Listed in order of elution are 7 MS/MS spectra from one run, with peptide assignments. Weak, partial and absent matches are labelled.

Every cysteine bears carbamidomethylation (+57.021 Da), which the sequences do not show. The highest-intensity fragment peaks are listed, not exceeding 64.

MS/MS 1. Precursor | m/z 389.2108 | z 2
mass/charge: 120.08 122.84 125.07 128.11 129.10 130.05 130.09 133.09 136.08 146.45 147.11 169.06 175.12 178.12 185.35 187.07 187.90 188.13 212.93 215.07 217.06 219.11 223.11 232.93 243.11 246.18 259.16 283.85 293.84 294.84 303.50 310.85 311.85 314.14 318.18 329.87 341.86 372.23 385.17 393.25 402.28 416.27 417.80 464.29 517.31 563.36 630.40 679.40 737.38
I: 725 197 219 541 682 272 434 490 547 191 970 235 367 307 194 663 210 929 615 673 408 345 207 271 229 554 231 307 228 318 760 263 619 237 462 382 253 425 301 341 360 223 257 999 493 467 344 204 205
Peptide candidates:
1) [+42.0106]-GDVAFVK (90%)
Modified residues: acetylation on the N-terminus
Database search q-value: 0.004
Fragment matches: y1 = 147.11, y2 = 246.18, y3 = 393.25, y4 = 464.29, y5 = 563.36, b2 = 215.07, b3 = 314.14, b4 = 385.17, y1-18 = 129.10, y1-17 = 130.09, a2 = 187.07, VAF internal = 318.18, imm(F) = 120.08

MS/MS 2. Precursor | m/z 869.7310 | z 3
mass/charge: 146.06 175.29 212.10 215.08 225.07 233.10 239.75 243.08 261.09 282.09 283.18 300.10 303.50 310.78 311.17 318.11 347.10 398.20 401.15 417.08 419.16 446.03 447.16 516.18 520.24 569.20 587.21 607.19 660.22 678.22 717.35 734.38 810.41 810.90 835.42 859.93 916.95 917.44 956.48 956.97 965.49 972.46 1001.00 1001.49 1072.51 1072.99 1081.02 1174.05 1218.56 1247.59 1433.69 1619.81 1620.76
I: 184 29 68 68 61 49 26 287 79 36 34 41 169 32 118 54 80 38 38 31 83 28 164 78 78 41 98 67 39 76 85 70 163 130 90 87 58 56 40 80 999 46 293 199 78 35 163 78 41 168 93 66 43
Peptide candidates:
1) [+42.0106]-MSGECAPNVSVSVSTSHTTISGGGSR (90%)
Modified residues: acetylation on the N-terminus
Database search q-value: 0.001
Protein's organism: Homo sapiens
Fragment matches: y6 = 520.24, y8 = 734.38, y9 = 835.42, y13 = 1247.59, y15 = 1433.69, y15(2+) = 717.35, y17 = 1619.81, y17(2+) = 810.41, y18(2+) = 859.93, y19(2+) = 916.95, y20(2+) = 965.49, y21(2+) = 1001.00, y22(2+) = 1081.02, y24(2+) = 1174.05, b2 = 261.09, b3 = 318.11, b4 = 447.16, b5 = 607.19, b6 = 678.22, y20-18(2+) = 956.48, y20-17(2+) = 956.97, y22-17(2+) = 1072.51, b2-18 = 243.08, b3-18 = 300.10, b6-18 = 660.22, a1 = 146.06, a2 = 233.10, a4 = 419.16, PN internal = 212.10, PNV internal = 311.17, GEC internal = 347.10, PNVS internal = 398.20

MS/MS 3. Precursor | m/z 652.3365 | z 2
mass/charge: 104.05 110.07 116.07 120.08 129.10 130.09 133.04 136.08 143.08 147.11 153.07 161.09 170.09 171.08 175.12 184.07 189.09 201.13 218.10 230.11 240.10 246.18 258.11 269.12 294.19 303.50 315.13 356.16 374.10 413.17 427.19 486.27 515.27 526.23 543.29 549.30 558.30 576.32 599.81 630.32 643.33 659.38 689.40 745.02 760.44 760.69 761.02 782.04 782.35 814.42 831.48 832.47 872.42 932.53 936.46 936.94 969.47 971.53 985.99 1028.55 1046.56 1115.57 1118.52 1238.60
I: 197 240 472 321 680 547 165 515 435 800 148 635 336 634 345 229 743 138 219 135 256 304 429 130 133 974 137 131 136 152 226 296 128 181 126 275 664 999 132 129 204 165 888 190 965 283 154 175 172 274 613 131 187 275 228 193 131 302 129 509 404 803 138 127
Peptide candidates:
1) STSGGT[-18.0106]AALGCLVK (40%)
2) STS[-18.0106]GGTAALGCLVK (40%)
The doubt is over which residue is modified.
Fragment matches, taking the likeliest candidate: y1 = 147.11, y2 = 246.18, y5 = 576.32, y6 = 689.40, y7 = 760.44, y8 = 831.48, y10 = 971.53, y10(2+) = 486.27, y11 = 1028.55, y12 = 1115.57, y12(2+) = 558.30, b2 = 189.09, y1-18 = 129.10, y1-17 = 130.09, y12-18(2+) = 549.30, y13-18(2+) = 599.81, b2-18 = 171.08, b3-18 = 258.11, b4-18 = 315.13, b7-18 = 526.23, a2 = 161.09, precursor-18(2+) = 643.33, AA internal = 143.08, GGT[-18.0106]A internal = 269.12, imm(C(cam)) = 133.04

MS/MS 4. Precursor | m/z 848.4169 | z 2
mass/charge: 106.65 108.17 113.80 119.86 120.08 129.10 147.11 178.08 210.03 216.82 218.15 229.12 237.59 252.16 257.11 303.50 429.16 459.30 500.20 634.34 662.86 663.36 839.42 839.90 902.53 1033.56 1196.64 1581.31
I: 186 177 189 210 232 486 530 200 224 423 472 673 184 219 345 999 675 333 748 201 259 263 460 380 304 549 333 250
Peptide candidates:
1) [+42.0106]-DVDGAYMTKVDLQAK (85%)
Modified residues: acetylation on the N-terminus
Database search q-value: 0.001
Protein's organism: Homo sapiens
Fragment matches: y1 = 147.11, y2 = 218.15, y4 = 459.30, y8 = 902.53, y10 = 1196.64, y11(2+) = 634.34, y12(2+) = 662.86, b2 = 257.11, b4 = 429.16, b5 = 500.20, y1-18 = 129.10, a2 = 229.12, precursor-18(2+) = 839.42, precursor-17(2+) = 839.90, y12(2+)+i = 663.36

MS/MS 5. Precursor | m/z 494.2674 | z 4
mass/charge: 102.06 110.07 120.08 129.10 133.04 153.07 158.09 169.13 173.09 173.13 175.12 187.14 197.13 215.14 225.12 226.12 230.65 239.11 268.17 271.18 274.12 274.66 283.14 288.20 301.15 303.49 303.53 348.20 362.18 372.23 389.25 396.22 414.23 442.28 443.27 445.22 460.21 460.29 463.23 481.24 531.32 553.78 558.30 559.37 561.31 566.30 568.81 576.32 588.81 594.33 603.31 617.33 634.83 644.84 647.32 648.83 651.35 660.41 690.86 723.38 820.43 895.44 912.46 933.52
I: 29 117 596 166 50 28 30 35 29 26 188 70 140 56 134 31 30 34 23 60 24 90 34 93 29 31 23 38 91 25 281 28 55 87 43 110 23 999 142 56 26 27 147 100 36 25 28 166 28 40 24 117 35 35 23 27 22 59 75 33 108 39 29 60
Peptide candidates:
1) [+42.0106]-SLHTLFGDKLCTVATLR (90%)
Modified residues: acetylation on the N-terminus
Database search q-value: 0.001
Protein's organism: Homo sapiens
Fragment matches: y1 = 175.12, y2 = 288.20, y3 = 389.25, y4 = 460.29, y4(2+) = 230.65, y6 = 660.41, y7 = 820.43, y8 = 933.52, y9(2+) = 531.32, y11(2+) = 617.33, y12(2+) = 690.86, b4 = 481.24, b5 = 594.33, y1-17 = 158.09, y2-17 = 271.18, y3-17 = 372.23, y4-18 = 442.28, y4-17 = 443.27, b2-18 = 225.12, b3-18 = 362.18, b4-18 = 463.23, b5-18 = 576.32, b6-18 = 723.38, b8-18 = 895.44, b10-18(2+) = 568.81, b11-18(2+) = 648.83, a1 = 102.06, a2 = 215.14, AT internal = 173.09, HT internal = 239.11, LC internal = 274.12, GDK internal = 301.15, GDKL internal = 414.23, imm(H) = 110.07, imm(F) = 120.08, imm(C(cam)) = 133.04

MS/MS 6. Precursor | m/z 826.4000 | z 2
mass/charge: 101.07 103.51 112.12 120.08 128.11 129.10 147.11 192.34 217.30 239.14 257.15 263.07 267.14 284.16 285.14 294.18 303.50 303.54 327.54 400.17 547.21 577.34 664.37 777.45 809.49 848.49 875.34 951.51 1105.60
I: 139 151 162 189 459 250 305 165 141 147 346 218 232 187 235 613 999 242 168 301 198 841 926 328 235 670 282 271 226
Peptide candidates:
1) [+42.0106]-LEDM[+15.9949]EQALSPSVFK (85%)
Modified residues: acetylation on the N-terminus and oxidation on M4
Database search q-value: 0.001
Protein's organism: Homo sapiens
Fragment matches: y1 = 147.11, y2 = 294.18, y5 = 577.34, y6 = 664.37, y7 = 777.45, y8 = 848.49, y10 = 1105.60, b2 = 285.14, b3 = 400.17, b4 = 547.21, b7 = 875.34, y1-18 = 129.10, b2-18 = 267.14, a1 = 128.11, a2 = 257.15, DM[+15.9949] internal = 263.07, PSV internal = 284.16, imm(Q) = 101.07, imm(F) = 120.08

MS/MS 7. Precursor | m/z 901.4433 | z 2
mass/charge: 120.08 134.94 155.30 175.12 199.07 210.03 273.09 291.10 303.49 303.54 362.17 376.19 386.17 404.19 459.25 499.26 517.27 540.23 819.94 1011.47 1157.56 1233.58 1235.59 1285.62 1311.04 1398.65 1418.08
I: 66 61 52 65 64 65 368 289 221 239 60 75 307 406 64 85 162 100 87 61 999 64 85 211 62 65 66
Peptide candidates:
1) [+42.0106]-TM[+15.9949]LLQPAGSLGSYSYR (40%)
Fragment matches: y1 = 175.12, y11 = 1157.56, y12 = 1285.62, b2 = 291.10, b3 = 404.19, b4 = 517.27, b2-18 = 273.09, b3-18 = 386.17, b4-18 = 499.26, a3 = 376.19

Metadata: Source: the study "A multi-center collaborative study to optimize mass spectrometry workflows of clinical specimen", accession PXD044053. Sample from Homo sapiens. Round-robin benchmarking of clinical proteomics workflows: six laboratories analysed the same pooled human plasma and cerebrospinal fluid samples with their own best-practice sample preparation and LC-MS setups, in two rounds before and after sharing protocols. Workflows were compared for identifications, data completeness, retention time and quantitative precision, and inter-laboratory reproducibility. Protease: trypsin. Ion dissociation was performed by HCD.